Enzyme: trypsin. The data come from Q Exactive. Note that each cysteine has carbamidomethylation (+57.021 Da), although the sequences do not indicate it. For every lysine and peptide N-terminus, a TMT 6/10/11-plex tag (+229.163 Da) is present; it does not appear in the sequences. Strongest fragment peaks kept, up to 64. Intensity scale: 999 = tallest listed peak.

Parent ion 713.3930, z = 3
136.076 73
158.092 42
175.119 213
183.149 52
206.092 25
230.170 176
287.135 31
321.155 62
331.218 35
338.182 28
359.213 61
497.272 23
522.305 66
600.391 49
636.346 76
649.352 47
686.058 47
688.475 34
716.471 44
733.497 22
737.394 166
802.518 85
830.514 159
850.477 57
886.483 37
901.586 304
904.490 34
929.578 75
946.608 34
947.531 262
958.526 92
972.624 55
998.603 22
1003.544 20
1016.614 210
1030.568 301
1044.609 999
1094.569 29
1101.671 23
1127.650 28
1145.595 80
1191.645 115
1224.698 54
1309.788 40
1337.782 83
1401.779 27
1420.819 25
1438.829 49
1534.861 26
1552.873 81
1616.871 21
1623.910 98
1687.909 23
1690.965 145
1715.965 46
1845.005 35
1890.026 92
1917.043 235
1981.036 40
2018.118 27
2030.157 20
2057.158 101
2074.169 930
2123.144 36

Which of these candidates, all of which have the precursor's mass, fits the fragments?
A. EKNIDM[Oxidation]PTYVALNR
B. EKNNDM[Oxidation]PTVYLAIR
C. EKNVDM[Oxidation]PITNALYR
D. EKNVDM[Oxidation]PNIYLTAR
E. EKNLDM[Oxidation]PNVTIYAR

C, namely EKNVDM[Oxidation]PITNALYR. Matches among the b and y ions: 4 for A, 4 for B, 17 for C, 10 for D and 6 for E.

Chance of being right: 0.99
Peak assignments: b5 = 1044.609; a4 = 901.586; y9-CH4SO = 1030.568; y8 = 947.531; y1 = 175.119; a5 = 1016.614; intact tag = 230.170; y6 = 737.394; b3 = 830.514; b6 = 1191.645; b11-CH4SO = 1623.910; a3 = 802.518; b8-CH4SO = 1337.782; b10-CH4SO = 1552.873; y10-CH4SO = 1145.595; y5 = 636.346; b4 = 929.578; imm. Y = 136.076; y4 = 522.305; y2-NH3 = 321.155; b1 = 359.213; y7 = 850.477; b7-CH4SO = 1224.698; b9-CH4SO = 1438.829; y13-CH4SO = 1715.965; b2 = 716.471; y1-NH3 = 158.092; a1 = 331.218; a2 = 688.475; int(TNA) = 287.135; y9 = 1094.569; y2 = 338.182; b6-CH4SO = 1127.650; b8 = 1401.779; int(PITNA) = 497.272; b11 = 1687.909; b10 = 1616.871